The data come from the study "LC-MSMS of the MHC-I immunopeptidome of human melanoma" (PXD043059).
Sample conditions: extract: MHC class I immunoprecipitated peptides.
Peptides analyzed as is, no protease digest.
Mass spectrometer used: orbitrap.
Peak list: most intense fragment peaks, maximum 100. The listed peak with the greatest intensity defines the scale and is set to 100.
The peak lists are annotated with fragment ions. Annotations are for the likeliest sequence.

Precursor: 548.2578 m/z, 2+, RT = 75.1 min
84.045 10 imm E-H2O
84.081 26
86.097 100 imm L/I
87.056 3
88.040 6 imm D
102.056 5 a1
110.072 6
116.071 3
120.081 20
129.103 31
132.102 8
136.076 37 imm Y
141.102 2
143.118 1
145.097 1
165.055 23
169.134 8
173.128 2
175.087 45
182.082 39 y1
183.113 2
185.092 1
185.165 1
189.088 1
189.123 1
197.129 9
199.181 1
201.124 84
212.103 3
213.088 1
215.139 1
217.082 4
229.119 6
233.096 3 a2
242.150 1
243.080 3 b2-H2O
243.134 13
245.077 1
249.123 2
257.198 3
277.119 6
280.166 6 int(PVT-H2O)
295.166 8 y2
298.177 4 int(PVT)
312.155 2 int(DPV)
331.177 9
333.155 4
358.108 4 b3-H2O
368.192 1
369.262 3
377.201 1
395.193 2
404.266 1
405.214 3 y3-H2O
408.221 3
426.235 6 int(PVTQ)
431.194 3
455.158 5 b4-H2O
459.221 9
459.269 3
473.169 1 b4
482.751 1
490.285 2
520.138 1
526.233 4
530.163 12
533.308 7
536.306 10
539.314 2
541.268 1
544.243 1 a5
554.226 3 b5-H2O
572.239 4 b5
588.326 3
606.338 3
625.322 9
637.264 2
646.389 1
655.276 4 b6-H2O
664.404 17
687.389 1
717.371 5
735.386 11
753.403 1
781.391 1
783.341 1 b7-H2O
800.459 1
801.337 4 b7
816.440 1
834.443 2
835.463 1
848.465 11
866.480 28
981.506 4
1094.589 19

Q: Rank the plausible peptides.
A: EMDPVTQLY
Chance of being right: 0.99

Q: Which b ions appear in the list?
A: b4, b5 and b7.

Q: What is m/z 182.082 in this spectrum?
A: m/z 182.082 represents y1, namely the last residue (Y), charge 1+.

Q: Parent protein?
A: CD166 antigen (ALCAM, Q13740), residues 191 to 199.